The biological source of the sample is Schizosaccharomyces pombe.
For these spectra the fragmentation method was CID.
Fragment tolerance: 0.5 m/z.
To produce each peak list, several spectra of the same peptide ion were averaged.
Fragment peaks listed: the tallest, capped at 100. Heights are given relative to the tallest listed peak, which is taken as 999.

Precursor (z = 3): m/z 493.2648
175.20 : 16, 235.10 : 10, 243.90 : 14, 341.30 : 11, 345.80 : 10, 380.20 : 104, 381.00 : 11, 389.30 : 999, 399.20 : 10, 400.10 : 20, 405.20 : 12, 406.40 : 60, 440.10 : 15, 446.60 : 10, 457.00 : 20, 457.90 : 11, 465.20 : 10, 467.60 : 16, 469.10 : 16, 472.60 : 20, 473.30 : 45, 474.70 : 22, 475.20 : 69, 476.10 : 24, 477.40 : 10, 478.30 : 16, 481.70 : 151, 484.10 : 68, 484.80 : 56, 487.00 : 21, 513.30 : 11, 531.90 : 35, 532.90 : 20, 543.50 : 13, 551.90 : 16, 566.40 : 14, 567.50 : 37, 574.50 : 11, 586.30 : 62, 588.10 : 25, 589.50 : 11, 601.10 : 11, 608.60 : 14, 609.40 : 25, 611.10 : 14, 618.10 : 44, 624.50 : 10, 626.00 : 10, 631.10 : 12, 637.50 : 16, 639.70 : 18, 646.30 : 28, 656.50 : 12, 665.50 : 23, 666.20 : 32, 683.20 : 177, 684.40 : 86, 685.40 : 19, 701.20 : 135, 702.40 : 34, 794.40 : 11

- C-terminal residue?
  K, that is, lysine.

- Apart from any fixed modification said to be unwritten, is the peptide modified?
  No modifications to list.

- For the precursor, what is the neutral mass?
  1476.773 Da. Working: subtract the proton mass 1.00728 from the m/z, then multiply by 3.

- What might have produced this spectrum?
  WGTALGDPHTVPVK
Estimated confidence: 99%

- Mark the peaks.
  * 389.30 = y7++
* 683.20 = b7-H2O
* 701.20 = b7
* 380.20 = y7-H2O++
* 475.20 = y9++
* 586.30 = b6
* 618.10 = y12++
* 567.50 = y11++
* 531.90 = y10++
* 646.30 = y13++

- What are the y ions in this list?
  y7, y9, y10, y11, y12 and y13.

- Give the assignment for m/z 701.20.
  m/z 701.20 represents b7, namely the first 7 residues (WGTALGD), charge 1+.